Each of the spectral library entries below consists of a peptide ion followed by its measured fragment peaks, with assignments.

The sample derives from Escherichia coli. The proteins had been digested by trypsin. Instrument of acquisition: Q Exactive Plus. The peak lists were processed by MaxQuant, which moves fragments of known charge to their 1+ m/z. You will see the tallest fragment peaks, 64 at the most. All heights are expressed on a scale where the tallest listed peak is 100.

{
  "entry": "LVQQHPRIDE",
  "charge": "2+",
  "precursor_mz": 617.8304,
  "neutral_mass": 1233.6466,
  "peakList": [[101.071,4,"Imm-Q"],[131.008,6],[158.548,16],[167.591,4],[185.164,43,"a(2)"],[213.160,7,"b(2)"],[237.023,4],[244.960,4],[322.705,5],[408.406,6],[502.750,7,"y(8)-18^2"],[503.244,28,"y(8)-17^2"],[511.754,6,"y(8)^2"],[606.337,14,"b(5)"],[609.316,12,"precursor-17^2"],[615.999,5],[629.324,100,"y(5)"],[742.063,15],[742.202,5],[766.378,38,"y(6)"],[851.033,5],[894.441,14,"y(7)"],[1022.492,39,"y(8)"],[1121.572,33,"y(9)"]]
}
Reliability: very strong

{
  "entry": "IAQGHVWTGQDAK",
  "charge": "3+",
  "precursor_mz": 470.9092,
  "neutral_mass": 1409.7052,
  "peakList": [[104.265,4],[110.072,18,"Imm-H"],[120.080,6],[129.102,30,"y(1)-18"],[130.086,4,"y(1)-17"],[136.076,5],[147.113,28,"y(1)"],[157.133,39,"a(2)"],[158.093,11],[158.469,5],[158.480,9],[173.092,10],[175.119,10],[185.128,8,"b(2)"],[195.088,5,"int(GH)"],[199.444,5],[201.087,5],[205.917,4],[218.150,34,"y(2)"],[229.130,6],[261.973,5],[365.174,6],[425.241,5],[485.724,5],[518.256,8,"y(5)"],[521.267,8],[533.312,10],[604.795,8,"y(11)-18^2"],[605.288,41,"y(11)-17^2"],[619.303,22,"y(6)"],[739.396,11],[805.380,31,"y(7)"],[904.449,18,"y(8)"],[909.523,5],[1297.624,100,"y(12)"],[1429.401,6]]
}
Reliability: very strong

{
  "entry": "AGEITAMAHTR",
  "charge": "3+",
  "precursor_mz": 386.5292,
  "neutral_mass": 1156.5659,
  "peakList": [[101.071,11,"a(2)"],[102.055,22,"Imm-E"],[104.053,13,"Imm-M"],[110.072,6,"Imm-H"],[129.066,28,"b(2)"],[129.102,19],[130.086,8],[133.986,7],[136.076,15],[143.118,2],[145.097,13,"int(TA-28)"],[147.113,12],[155.081,6,"int(TA-18)"],[158.244,2],[159.076,6,"int(GE-28)"],[173.092,7,"int(TA)"],[173.128,5],[175.119,16,"y(1)"],[176.020,2],[187.071,21,"int(GE)"],[187.144,6,"int(IT-28)"],[197.129,15,"int(IT-18)"],[207.117,4,"y(3)^2"],[215.139,19,"int(IT)"],[221.104,9],[221.642,5],[225.042,5],[226.042,3],[233.096,10],[239.095,2],[242.636,2,"y(4)^2"],[243.135,2,"int(EI)"],[243.195,2],[249.098,33],[257.247,4],[258.108,15,"b(3)"],[261.090,11],[276.165,5,"y(2)"],[296.101,3],[299.061,3],[310.176,17],[326.171,2],[348.167,24],[413.224,17,"y(3)"],[423.261,6],[433.257,2],[442.277,8],[455.264,2],[461.251,8],[484.264,36,"y(4)"],[513.314,22],[522.328,5],[522.789,2],[589.974,8],[602.298,2],[615.304,64,"y(5)"],[642.357,14],[661.007,5],[686.340,63,"y(6)"],[771.062,24],[771.426,31],[787.387,100,"y(7)"],[900.472,15,"y(8)"],[1086.535,6,"y(10)"]]
}
Reliability: very strong

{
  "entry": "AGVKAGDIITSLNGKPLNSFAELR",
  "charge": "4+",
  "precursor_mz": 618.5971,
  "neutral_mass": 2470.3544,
  "peakList": [[101.071,4,"a(2)"],[104.053,5],[110.071,5],[119.049,34],[120.081,28,"Imm-F"],[129.102,55],[136.076,7],[158.563,6],[159.091,7],[161.093,3,"int(TS-28)"],[171.076,4,"int(TS-18)"],[173.129,9],[175.118,6,"y(1)"],[186.123,6,"int(GK)"],[189.088,3,"int(TS)"],[197.128,4],[207.112,10,"int(SF-28)"],[217.115,5],[228.132,4,"b(3)"],[235.107,6,"int(SF)"],[237.111,19],[240.135,4],[255.122,5],[283.140,4],[284.159,4],[288.202,5,"y(2)"],[335.504,3],[364.149,7],[448.216,5],[488.286,8,"y(4)"],[489.277,4],[498.277,4,"b(11)-18^2"],[542.300,3],[599.314,14,"b(7)"],[609.336,3],[616.335,4,"y(11)^2"],[616.846,5],[634.237,6],[635.347,4,"y(5)"],[668.869,3],[694.385,3,"b(8)-18"],[712.396,100,"b(8)"],[722.390,3,"y(6)"],[729.703,12],[755.391,3],[759.436,22],[774.436,3],[779.236,6],[779.446,5],[815.446,5,"y(15)-17^2"],[823.949,38,"y(15)^2"],[825.475,8,"b(9)"],[836.429,3,"y(7)"],[872.773,4],[1029.528,4,"y(9)-17"],[1046.561,98,"y(9)"],[1236.636,32],[1345.722,35,"y(12)"],[1359.322,28],[1376.273,4],[1458.801,22,"y(13)"],[1545.827,30,"y(14)"],[1647.874,37],[2469.342,19]]
}
Reliability: very strong